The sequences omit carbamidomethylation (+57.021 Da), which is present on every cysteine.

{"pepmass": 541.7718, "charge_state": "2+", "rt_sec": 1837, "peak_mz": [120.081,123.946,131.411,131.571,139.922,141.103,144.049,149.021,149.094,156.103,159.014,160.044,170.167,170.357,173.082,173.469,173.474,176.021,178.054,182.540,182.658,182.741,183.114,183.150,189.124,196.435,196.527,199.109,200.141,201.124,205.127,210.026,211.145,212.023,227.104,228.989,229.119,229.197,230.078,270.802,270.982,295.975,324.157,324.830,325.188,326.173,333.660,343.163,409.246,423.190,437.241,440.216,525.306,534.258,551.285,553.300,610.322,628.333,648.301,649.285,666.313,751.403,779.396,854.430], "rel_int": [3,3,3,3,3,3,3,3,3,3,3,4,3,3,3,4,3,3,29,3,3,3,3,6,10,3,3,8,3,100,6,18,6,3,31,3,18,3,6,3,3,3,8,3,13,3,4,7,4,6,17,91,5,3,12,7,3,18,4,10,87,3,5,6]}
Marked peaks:
189.12: y2
628.33: y6
854.43: y8
229.12: b2
326.17: b3
779.40: b7
610.32: y6-18
534.26: b5-18
201.12: a2
751.40: a7
324.16: int. PEP
325.19: int. PLN
343.16: int. LND
437.24: int. IPEP
440.22: int. PLND
551.29: int. PEPLN
553.30: int. PLNDL
666.31: int. PEPLND
Top hit: DIPEPLNDLG [60%] / DIPEPNLDLG [10%]
The order of two neighbouring residues is in doubt.

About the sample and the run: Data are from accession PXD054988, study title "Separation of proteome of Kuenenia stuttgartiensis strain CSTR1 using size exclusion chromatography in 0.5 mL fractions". The analysed material came from Candidatus Kuenenia stuttgartensis. Cell extract of the anammox bacterium Kuenenia stuttgartiensis strain CSTR1 was separated by size exclusion chromatography into 0.5 mL fractions. Each fraction and the crude extract were analysed by shotgun proteomics to map protein elution profiles. Sample details: run type: fraction series; strain: CSTR1; material: cell extract; extract: size exclusion fraction F17 (0.5 mL); fraction: F17. Digestion of the proteins employed trypsin. Setup: Orbitrap Fusion, HCD.